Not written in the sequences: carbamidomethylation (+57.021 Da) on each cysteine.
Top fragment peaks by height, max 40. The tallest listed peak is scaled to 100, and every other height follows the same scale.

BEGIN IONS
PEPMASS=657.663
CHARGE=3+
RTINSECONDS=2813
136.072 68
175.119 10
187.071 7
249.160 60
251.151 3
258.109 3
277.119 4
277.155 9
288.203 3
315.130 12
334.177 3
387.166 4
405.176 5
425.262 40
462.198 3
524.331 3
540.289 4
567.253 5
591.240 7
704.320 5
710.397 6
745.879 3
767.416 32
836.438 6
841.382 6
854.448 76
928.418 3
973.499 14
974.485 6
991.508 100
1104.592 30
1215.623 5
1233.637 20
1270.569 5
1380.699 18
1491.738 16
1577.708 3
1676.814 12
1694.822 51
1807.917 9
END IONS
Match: YLGEQFEIHSGGIDHIR 99%
Modifications: none
Calculated mass: 1969.9646 Da
Explained intensity: 85%
Bonds covered: 14 of 16
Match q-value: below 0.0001
Neutral mass: 1969.967 Da
Order not fixed by the main ion series: E4-Q5, G12-I13
Assigned peaks: {"y1": 175.119, "y2": 288.203, "y3": 425.262, "y4": 540.289, "y6": 710.397, "y7": 767.416, "y8": 854.448, "y9": 991.508, "y10": 1104.592, "y11": 1233.637, "y12": 1380.699, "y15": 1694.822, "y16": 1807.917, "b2": 277.155, "b3": 334.177, "y8-H2O": 836.438, "y9-H2O": 973.499, "y9-NH3": 974.485, "y11-H2O": 1215.623, "y13-NH3": 1491.738, "y13-H2O++": 745.879, "y15-H2O": 1676.814, "a2": 249.160, "int(GE)": 187.071, "int(IH)": 251.151, "int(EQ)": 258.109, "int(FE)": 277.119, "int(GEQ)": 315.130, "int(EQF-H2O)": 387.166, "int(EQF)": 405.176, "int(GEQF)": 462.198}

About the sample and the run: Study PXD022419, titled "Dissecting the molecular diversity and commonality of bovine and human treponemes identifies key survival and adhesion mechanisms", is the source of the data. Sample conditions: organism: Treponema phagedenis; material: cell pellet. Proteolysis: trypsin. Source instrument: Q Exactive.